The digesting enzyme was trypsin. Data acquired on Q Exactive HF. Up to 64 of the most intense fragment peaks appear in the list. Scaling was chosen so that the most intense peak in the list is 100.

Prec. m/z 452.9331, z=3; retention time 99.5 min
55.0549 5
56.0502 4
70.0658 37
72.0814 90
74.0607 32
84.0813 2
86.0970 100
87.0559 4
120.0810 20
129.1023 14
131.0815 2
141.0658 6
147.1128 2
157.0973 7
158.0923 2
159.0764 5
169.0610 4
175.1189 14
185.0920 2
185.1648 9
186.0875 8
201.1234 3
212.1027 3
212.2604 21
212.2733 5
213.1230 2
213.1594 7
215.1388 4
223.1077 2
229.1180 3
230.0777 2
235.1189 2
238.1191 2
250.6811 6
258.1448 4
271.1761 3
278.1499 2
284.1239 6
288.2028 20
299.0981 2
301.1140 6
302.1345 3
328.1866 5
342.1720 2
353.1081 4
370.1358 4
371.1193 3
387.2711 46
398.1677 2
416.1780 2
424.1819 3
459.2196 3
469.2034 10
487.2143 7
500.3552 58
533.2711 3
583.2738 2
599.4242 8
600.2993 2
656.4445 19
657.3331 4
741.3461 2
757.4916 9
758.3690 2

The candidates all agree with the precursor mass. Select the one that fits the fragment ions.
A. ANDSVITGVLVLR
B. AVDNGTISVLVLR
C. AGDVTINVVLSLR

Candidate A.

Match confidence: 99%
What each peak is: 175.1189 y1 +R; 288.2028 y2 +L; 387.2711 y3 +V; 500.3552 y4 +L; 250.6811 y4^2+; 599.4242 y5 +V; 656.4445 y6 +G; 757.4916 y7 +T; 186.0875 b2 +AN; 301.1140 b3 +D; 487.2143 b5 +SV; 600.2993 b6 +I; 758.3690 b8 +TG; 271.1761 y2-NH3; 169.0610 b2-NH3; 370.1358 b4-H2O; 371.1193 b4-NH3; 469.2034 b5-H2O; 583.2738 b6-NH3; 741.3461 b8-NH3; 158.0923 a2; 459.2196 a5; 129.1023 internal GV-CO; 131.0815 internal TG-CO; 141.0658 internal TG-H2O; 157.0973 internal GV; 159.0764 internal TG; 185.1648 internal VI-CO; 213.1594 internal VI; 215.1388 internal IT; 230.0777 internal ND; 258.1448 internal TGV; 284.1239 internal DSV-H2O; 302.1345 internal DSV; 416.1780 internal NDSV; 72.0814 Imm-V; 74.0607 Imm-T; 86.0970 Imm-L/I; 87.0559 Imm-N